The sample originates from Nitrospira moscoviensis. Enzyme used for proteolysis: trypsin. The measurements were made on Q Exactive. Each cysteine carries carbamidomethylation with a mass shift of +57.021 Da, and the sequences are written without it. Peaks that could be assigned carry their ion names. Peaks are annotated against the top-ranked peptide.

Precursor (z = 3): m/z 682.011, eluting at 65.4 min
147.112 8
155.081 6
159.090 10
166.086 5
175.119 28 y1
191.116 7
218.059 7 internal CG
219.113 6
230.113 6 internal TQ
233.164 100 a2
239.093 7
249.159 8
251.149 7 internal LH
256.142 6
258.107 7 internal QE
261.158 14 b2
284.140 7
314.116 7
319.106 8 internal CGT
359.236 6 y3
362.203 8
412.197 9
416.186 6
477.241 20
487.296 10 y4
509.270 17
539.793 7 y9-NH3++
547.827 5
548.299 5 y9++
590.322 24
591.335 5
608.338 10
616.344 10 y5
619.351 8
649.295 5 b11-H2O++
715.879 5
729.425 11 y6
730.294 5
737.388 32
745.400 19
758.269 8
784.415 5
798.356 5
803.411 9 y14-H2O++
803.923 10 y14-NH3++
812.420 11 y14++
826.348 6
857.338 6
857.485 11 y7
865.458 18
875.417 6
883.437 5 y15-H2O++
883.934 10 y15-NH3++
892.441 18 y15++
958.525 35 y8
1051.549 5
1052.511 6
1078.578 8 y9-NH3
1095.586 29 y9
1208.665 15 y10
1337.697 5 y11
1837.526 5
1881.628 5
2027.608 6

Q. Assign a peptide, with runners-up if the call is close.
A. {"FICGTQELHTQLEQAIR": 0.99}

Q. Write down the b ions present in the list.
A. b2.

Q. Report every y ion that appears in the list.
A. y1, y3, y4, y5, y6, y7, y8, y9, y10, y11, y14 and y15.

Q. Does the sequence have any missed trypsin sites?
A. It has none.